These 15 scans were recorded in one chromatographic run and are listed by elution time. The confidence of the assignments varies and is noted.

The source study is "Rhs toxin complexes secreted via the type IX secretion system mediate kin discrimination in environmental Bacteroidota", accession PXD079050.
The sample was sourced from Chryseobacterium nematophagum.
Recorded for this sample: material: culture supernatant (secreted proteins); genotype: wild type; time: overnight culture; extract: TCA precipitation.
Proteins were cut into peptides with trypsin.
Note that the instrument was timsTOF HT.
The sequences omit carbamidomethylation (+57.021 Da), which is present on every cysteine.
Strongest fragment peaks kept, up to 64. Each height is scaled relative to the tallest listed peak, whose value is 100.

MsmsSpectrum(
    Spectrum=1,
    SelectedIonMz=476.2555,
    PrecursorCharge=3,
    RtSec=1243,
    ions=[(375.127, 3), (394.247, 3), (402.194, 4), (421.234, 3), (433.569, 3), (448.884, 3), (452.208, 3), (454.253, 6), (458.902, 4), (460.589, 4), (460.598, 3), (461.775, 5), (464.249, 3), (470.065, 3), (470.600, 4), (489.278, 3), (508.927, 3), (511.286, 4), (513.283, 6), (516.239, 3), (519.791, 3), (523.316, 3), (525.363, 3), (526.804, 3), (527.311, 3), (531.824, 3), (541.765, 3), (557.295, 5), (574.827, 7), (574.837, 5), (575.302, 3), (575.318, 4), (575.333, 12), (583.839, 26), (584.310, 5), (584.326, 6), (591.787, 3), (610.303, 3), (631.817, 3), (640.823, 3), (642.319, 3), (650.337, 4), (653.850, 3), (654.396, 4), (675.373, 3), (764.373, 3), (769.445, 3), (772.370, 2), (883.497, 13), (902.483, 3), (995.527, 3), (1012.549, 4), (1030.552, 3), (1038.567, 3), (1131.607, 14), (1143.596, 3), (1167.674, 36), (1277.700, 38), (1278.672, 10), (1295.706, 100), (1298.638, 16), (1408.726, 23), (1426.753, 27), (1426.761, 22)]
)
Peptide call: MENLREELKHK
Match confidence: 0.98
Could also be: none in contention
Mods: none
Formula: C60H103N19O19S
Peaks accounted for:
1295.706  y(10)
1277.700  y(10)-18
1426.753  prec
583.839  y(9)(2+)
1278.672  y(10)-17
574.827  y(9)-18(2+)
575.318  y(9)-17(2+)
654.396  y(5)
640.823  b(10)(2+)
375.127  b(3)
1143.596  b(9)
631.817  b(10)-18(2+)
526.804  y(8)(2+)

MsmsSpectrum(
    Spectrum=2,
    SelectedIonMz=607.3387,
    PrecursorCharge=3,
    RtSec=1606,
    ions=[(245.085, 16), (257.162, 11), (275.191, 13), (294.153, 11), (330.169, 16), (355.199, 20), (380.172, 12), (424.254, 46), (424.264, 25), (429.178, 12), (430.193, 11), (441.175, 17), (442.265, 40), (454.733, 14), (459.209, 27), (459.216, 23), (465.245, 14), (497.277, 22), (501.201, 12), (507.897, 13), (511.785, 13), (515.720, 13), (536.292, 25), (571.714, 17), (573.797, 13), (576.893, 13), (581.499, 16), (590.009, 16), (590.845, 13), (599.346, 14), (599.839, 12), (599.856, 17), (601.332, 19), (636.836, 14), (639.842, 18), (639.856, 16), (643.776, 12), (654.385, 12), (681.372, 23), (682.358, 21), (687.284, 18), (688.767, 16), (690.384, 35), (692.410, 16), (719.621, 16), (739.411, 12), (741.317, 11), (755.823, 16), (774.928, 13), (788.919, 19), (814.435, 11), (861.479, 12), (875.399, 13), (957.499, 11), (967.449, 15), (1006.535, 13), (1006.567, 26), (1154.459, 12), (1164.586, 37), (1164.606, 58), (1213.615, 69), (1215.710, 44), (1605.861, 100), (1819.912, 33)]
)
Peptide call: TIDEIKNPRPVDPTPK
Match confidence: 0.90
Could also be: none in contention
Mods: none
Formula: C80H134N22O26
Peaks accounted for:
1605.861  y(14)
424.254  y(4)-18
442.265  y(4)
459.209  b(4)
1006.567  y(9)
788.919  b(14)(2+)
601.332  prec-18(3+)
330.169  b(3)
814.435  b(7)

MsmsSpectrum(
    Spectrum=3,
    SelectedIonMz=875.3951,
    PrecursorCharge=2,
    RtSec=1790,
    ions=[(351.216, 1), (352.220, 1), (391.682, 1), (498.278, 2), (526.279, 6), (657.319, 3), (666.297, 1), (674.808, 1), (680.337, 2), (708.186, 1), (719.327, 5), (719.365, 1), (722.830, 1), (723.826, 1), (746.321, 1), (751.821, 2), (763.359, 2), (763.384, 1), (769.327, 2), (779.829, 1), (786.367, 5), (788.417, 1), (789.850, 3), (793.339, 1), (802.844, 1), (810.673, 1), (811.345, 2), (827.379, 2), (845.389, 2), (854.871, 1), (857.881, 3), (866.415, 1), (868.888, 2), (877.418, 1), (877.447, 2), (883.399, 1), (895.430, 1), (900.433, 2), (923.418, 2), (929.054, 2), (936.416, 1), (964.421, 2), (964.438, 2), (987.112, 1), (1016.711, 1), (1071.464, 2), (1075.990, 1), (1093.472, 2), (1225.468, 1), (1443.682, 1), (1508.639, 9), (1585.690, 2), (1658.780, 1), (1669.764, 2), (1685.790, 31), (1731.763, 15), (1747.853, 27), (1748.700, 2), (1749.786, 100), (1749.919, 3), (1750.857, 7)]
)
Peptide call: GLAHFMEHM[+15.9949]NFNGTK
Match confidence: 0.90
Could also be: none in contention
Mods: oxidation on M9
Formula: C76H112N22O22S2
Peaks accounted for:
1749.786  prec
1508.639  y(12)
526.279  b(5)
786.367  b(7)
657.319  b(6)
680.337  y(6)
751.821  b(13)(2+)
923.418  b(8)
1093.472  y(9)
1585.690  b(14)-18
900.433  y(8)-64
827.379  y(7)
964.438  y(8)
746.321  y(12)-17(2+)
793.339  b(14)-18(2+)
895.430  a(8)
666.297  b(11)(2+)

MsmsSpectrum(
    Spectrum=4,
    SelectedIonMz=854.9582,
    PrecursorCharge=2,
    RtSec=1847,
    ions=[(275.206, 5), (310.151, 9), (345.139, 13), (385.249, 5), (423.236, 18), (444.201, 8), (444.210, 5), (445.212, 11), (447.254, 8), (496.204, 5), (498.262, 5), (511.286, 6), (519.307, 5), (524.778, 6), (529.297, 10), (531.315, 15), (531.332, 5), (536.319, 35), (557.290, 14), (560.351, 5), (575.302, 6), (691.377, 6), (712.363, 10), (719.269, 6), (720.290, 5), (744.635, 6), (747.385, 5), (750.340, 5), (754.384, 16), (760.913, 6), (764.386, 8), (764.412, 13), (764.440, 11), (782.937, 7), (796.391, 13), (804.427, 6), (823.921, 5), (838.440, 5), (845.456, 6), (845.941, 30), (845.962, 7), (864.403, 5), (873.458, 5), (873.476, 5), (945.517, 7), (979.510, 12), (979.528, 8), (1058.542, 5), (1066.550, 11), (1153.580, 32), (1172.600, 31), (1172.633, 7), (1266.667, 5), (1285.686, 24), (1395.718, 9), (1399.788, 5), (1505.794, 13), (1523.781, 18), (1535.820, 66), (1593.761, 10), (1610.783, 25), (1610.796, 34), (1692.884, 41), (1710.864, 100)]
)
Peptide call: TAHIINNANEVSLSPK as its M+1 isotope
Match confidence: 0.90
Could also be: none in contention
Mods: none
Formula: C73H122N22O25
Peaks accounted for:
1535.820  y(14)
536.319  b(5)
1172.600  y(11)
845.941  prec-17(2+)
1285.686  y(12)
423.236  b(4)
531.315  y(5)
764.412  b(7)
310.151  b(3)
845.962  prec-18(2+) iso1
691.377  y(13)-17(2+)
845.456  prec-18(2+)
1058.542  y(10)
873.476  y(8)
747.385  b(7)-17
Probable second peptide in the scan: VSQELSSTNGFLGDKK/2 at m/z 855.44, with y(2) 275.206, b(4) 444.210, y(4) 447.254, b(5) 557.290, y(9) 979.528, y(10) 1066.550, y(11) 1153.580, y(12) 1266.667, y(13) 1395.718, y(14) 1523.781, y(15) 1610.796

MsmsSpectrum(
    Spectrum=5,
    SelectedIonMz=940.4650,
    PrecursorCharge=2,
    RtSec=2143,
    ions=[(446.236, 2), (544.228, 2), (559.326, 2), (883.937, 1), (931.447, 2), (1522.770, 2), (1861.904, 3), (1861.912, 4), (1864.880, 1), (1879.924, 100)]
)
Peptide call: IEDADKNYSWVLQGNK
Match confidence: 0.90
Could also be: none in contention
Mods: none
Formula: C83H126N22O28
Peaks accounted for:
1879.924  prec
1522.770  y(13)
931.447  prec-18(2+)
446.236  y(4)
544.228  b(5)
559.326  y(5)
883.937  y(15)(2+)

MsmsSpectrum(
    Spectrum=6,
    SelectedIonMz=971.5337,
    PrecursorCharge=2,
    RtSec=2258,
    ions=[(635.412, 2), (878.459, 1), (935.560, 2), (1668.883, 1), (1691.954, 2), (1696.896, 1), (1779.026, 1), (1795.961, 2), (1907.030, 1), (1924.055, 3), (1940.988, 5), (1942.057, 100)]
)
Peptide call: YSGSELKLEGKDYLIVK
Match confidence: 0.90
Could also be: none in contention
Mods: none
Formula: C89H144N20O28
Peaks accounted for:
1942.057  prec
635.412  y(5)
1795.961  b(16)
935.560  y(8)
1691.954  y(15)
878.459  b(8)
1668.883  a(15)
1696.896  b(15)

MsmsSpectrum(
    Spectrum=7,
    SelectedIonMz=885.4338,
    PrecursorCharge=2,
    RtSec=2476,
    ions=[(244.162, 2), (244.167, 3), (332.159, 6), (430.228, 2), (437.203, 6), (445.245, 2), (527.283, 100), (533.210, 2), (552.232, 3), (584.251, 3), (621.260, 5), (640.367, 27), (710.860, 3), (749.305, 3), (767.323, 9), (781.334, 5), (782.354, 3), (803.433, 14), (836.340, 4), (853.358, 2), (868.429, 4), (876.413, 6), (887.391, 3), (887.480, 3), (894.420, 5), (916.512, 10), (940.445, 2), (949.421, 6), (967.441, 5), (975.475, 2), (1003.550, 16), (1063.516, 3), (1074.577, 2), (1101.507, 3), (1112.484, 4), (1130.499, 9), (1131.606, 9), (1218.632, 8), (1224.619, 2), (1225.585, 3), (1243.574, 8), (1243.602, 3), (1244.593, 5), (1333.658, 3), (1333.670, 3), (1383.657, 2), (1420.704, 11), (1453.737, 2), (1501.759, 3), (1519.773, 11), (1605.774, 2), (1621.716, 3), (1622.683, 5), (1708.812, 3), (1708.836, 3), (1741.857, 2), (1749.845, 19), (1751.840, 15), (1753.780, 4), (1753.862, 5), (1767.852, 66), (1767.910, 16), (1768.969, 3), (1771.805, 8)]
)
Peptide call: YSVSDSGASLYIPGEPK
Match confidence: 0.99
Could also be: none in contention
Mods: none
Formula: C79H120N18O28
Peaks accounted for:
527.283  y(5)
640.367  y(6)
1003.550  y(9)
803.433  y(7)
1420.704  y(14)
1519.773  y(15)
916.512  y(8)
1131.606  y(11)
1130.499  b(11)
767.323  b(8)
1243.574  b(12)
1218.632  y(12)
332.159  b(3)-18
437.203  b(4)
949.421  b(10)-18
876.413  prec-18(2+)
967.441  b(10)
621.260  b(6)-18
836.340  b(9)-18
1112.484  b(11)-18
710.860  y(14)(2+)
749.305  b(8)-18
552.232  b(5)
1225.585  b(12)-18
1501.759  y(15)-18
1333.658  y(13)
244.167  y(2)
430.228  y(4)
1074.577  y(10)
1605.774  b(16)-18

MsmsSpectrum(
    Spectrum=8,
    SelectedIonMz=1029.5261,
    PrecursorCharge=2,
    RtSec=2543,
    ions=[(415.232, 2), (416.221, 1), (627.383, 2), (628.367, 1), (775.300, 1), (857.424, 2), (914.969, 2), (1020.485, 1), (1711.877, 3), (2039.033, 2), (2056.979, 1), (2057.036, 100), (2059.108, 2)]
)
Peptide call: AVIGGEGNGGIIYPDLHYGR
Match confidence: 0.60
Could also be: none in contention
Peaks accounted for:
857.424  y(7)
1020.485  y(8)

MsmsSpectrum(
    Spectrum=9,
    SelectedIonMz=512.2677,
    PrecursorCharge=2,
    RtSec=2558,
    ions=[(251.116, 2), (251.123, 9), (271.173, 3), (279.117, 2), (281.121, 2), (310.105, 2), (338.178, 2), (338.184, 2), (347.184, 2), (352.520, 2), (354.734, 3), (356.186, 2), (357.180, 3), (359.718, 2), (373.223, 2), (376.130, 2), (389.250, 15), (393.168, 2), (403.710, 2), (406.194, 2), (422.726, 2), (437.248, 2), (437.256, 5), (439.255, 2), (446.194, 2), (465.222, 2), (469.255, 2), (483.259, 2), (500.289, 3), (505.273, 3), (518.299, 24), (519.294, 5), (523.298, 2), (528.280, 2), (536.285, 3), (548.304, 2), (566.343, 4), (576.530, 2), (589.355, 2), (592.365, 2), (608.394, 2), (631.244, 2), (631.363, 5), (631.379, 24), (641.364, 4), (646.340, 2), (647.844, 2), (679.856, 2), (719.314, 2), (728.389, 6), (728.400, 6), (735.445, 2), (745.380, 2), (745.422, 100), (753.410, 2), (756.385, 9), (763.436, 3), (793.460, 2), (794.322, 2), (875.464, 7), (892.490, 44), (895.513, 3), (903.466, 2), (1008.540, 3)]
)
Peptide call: MFNIETLR
Match confidence: 0.99
Could also be: none in contention
Mods: none
Formula: C45H74N12O13S
Peaks accounted for:
745.422  y(6)
892.490  y(7)
518.299  y(4)
631.379  y(5)
389.250  y(3)
251.123  a(2)
875.464  y(7)-17
728.389  y(6)-17
500.289  y(4)-18
357.180  internal-NIE
279.117  b(2)
376.130  b(3)-17
719.314  b(6)-17

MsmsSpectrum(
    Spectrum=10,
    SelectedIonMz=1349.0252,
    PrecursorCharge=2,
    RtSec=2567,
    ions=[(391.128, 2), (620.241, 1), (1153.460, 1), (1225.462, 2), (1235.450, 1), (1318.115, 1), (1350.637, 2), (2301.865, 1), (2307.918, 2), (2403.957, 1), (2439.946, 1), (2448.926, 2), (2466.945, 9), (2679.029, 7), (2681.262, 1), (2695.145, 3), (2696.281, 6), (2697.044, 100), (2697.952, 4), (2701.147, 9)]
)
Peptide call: MYTSTDGGTTFAWHCMETQTCPD
Match confidence: 0.60
Could also be: none in contention
Peaks accounted for:
2697.044  prec
2466.945  b(21)
1225.462  b(21)-17(2+)
2448.926  b(21)-18
391.128  y(3)
620.241  y(5)
2301.865  y(20)

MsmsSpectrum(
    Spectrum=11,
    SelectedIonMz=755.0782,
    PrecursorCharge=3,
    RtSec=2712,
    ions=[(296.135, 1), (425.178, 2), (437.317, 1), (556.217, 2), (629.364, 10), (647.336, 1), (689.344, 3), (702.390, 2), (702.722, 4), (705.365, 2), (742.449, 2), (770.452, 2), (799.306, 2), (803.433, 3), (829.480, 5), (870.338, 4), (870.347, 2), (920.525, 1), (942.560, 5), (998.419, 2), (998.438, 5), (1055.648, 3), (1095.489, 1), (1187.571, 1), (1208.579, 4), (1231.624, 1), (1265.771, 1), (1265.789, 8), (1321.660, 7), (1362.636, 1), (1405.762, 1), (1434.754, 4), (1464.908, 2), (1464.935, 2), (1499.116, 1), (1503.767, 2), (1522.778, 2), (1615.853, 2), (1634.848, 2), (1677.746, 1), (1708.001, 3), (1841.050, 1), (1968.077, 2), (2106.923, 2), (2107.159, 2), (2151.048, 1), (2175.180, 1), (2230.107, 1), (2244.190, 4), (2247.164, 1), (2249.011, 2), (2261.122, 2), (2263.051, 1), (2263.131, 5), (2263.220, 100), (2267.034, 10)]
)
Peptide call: SAHEMGADAKPIIISIPTLNGK
Match confidence: 0.99
Could also be: none in contention
Mods: none
Formula: C99H167N27O31S
Peaks accounted for:
2263.220  prec
629.364  y(6)
1265.789  y(12)
1321.660  b(13)
998.438  b(10)
942.560  y(9)
829.480  y(8)
1208.579  b(12)
702.722  y(20)(3+) iso1
1434.754  b(14)
870.338  b(9)
1708.001  y(17)
1055.648  y(10)
1464.908  y(14)
1968.077  y(19)
742.449  y(7)
425.178  b(4)
702.390  y(20)(3+)
1634.848  b(16)
1503.767  b(15)-18
556.217  b(5)
799.306  b(8)
1095.489  b(11)
296.135  b(3)

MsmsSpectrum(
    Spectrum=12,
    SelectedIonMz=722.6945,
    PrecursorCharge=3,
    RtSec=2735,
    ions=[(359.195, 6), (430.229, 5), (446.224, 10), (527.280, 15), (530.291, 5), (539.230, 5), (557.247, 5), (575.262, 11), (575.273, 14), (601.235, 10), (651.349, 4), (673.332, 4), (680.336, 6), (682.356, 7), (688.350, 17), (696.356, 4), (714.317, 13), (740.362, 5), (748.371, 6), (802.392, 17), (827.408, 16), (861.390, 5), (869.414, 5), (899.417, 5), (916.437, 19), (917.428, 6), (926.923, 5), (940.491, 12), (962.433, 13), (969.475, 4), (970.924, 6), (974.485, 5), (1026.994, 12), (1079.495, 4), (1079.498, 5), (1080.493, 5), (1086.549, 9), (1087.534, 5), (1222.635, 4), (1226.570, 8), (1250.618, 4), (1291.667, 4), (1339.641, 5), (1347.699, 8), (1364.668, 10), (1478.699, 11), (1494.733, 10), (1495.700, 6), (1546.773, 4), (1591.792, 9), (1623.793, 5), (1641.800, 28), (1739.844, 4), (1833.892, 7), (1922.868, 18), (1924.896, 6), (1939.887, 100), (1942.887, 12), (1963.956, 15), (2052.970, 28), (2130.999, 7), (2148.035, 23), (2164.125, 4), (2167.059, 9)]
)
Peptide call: LISDNHFIFYNNLESPDK
Match confidence: 0.99
Could also be: none in contention
Mods: none
Formula: C99H144N24O31
Peaks accounted for:
1939.887  y(16)
2052.970  y(17)
916.437  y(8)
1922.868  y(16)-17
802.392  y(7)
688.350  y(6)
827.408  b(7)
1026.994  y(17)(2+)
940.491  b(8)
575.262  y(5)
1478.699  b(12)
446.224  y(4)
1364.668  b(11)
1591.792  b(13)
1226.570  y(10)
680.336  b(6)
359.195  y(3)
1079.498  y(9)
1623.793  y(13)
1339.641  y(11)
1080.493  y(9) iso1
899.417  y(8)-17
869.414  y(14)(2+)
926.923  y(15)(2+)
557.247  y(5)-18
1250.618  b(10)

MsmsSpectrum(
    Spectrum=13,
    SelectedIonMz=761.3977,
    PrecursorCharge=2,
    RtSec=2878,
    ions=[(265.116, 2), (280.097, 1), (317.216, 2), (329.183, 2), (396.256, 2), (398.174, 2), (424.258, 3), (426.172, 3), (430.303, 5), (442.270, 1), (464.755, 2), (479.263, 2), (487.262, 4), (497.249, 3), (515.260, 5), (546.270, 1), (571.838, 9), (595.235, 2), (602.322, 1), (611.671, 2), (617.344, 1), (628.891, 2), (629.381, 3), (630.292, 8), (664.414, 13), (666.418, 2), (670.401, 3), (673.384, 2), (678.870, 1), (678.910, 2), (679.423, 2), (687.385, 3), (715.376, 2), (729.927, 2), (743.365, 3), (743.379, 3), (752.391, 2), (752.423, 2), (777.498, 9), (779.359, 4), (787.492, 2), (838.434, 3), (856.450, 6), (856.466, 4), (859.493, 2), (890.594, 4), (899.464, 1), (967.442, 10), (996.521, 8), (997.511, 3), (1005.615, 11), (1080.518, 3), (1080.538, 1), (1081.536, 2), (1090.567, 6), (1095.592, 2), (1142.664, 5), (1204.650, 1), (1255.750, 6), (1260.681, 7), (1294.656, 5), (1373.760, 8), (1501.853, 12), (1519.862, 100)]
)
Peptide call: VQTILSTLASDDMK
Match confidence: 0.90
Could also be: none in contention
Mods: none
Formula: C64H112N16O24S
Peaks accounted for:
967.442  y(9)
1294.656  y(12)
779.359  y(7)
1080.518  y(10)
424.258  b(4)-18
595.235  y(5)
329.183  b(3)
752.391  prec-18(2+)
442.270  b(4)

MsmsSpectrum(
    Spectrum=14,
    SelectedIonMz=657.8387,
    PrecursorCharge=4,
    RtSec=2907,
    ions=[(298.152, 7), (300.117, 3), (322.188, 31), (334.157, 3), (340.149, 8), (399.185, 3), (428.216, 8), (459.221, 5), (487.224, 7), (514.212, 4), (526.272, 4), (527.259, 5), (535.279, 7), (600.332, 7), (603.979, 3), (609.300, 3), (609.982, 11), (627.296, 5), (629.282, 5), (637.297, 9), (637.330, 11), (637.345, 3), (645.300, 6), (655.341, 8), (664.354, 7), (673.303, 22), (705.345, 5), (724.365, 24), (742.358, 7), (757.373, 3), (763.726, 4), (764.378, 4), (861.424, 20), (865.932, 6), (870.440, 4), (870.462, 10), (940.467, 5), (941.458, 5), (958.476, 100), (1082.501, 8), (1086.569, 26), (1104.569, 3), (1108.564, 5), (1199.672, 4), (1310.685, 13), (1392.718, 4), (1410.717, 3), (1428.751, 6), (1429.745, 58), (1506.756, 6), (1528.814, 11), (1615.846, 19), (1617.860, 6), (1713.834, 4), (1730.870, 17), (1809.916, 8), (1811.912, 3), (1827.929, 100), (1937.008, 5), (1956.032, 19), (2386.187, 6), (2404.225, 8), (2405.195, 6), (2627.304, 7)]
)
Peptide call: EDLEGKILGVEFVDEGGNKLHSSR
Match confidence: 0.40
Could also be: none in contention
Peaks accounted for:
1429.745  b(13)
1730.870  b(16)
340.149  b(3)-18
865.932  b(16)(2+)
1713.834  b(16)-17
764.378  b(14)-17(2+)

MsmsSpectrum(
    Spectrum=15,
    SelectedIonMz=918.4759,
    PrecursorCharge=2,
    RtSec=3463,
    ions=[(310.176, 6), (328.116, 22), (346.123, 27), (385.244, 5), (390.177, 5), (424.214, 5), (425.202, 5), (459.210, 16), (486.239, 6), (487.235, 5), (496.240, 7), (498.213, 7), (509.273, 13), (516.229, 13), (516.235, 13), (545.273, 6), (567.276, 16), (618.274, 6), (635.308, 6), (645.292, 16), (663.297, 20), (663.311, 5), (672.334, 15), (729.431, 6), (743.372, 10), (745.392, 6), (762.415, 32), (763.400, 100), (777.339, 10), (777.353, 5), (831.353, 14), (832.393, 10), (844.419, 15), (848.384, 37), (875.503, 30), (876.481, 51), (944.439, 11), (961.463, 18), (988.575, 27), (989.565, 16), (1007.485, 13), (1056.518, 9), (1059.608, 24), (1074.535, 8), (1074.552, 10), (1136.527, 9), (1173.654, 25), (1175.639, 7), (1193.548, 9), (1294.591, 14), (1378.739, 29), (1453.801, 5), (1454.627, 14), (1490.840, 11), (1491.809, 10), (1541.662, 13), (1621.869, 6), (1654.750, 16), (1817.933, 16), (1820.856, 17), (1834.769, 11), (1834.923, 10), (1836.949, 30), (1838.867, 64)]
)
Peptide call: DTEIGFNAILPVAANYK
Match confidence: 0.99
Could also be: none in contention
Mods: none
Formula: C84H130N20O26
Peaks accounted for:
848.384  b(8)
762.415  y(7)
875.503  y(8)
988.575  y(9)
346.123  b(3)
1173.654  y(11)
1059.608  y(10)
328.116  b(3)-18
663.297  b(6)
961.463  b(9)
645.292  b(6)-18
459.210  b(4)
831.353  b(8)-17
516.229  b(5)
1490.840  y(14)
944.439  b(9)-17
1074.552  b(10)
777.339  b(7)
1056.518  b(10)-18
498.213  b(5)-18
635.308  a(6)
310.176  y(2)
745.392  y(7)-17
424.214  y(3)
390.177  internal-GFNA